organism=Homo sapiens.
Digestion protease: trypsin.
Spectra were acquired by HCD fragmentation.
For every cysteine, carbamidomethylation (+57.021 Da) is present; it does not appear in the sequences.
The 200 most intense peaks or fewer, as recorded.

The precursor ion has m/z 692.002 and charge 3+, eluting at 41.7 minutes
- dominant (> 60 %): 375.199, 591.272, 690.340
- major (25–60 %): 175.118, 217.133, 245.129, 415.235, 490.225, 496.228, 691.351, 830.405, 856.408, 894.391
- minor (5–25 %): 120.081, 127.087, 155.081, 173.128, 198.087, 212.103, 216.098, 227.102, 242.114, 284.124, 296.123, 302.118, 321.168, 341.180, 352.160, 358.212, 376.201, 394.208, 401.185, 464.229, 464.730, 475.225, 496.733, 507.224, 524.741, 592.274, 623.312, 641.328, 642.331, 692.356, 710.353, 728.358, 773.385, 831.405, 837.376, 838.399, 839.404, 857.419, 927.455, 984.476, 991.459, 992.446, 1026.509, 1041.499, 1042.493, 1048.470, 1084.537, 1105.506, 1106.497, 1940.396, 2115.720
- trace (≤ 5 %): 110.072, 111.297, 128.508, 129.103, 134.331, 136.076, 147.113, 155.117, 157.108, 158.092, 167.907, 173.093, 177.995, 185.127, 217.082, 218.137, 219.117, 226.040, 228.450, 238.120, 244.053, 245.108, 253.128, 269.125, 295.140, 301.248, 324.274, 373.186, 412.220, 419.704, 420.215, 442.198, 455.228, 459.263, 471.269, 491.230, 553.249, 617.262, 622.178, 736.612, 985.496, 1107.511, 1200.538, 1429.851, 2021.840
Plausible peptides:
  PFLGPESQLGGPGM(ox)VTDAER, 99%
Explained intensity: 67% | Measured neutral mass: 2072.984 Da
Fragment ions: y1 (175.118), y3 (375.199), y4 (490.225), y5 (591.272), y6 (690.340), y7 (837.376), y8 (894.391), y9 (991.459), y9++ (496.228), y10 (1048.470), y10++ (524.741), y11++ (553.249), b2 (245.129), b3 (358.212), b4 (415.235), b6 (641.328), b7 (728.358), y1-H2O (157.108), y1-NH3 (158.092), y9-CH4SO (927.455), y9-CH4SO++ (464.229), y10-CH4SO (984.476), y11-CH4SO (1041.499), b6-H2O (623.312), b7-H2O (710.353), b8-H2O (838.399), a2 (217.133), internal GP-CO (127.087), internal GP (155.081), internal SQ-H2O (198.087), internal GGP (212.103), internal SQ (216.098), internal ES (217.082), internal PE (227.102), internal GGPG (269.125), internal GPE (284.124), internal PGM(ox) (302.118), internal PGM(ox)V (401.185), internal PGM(ox)VTD (617.262), immonium F (120.081), a2 13C (218.137), y3 13C (376.201), y9-CH4SO++ 13C (464.730), y4 13C (491.230), y9++ 13C (496.733), y5 13C (592.274), b6 13C (642.331), b8-H2O 13C (839.404)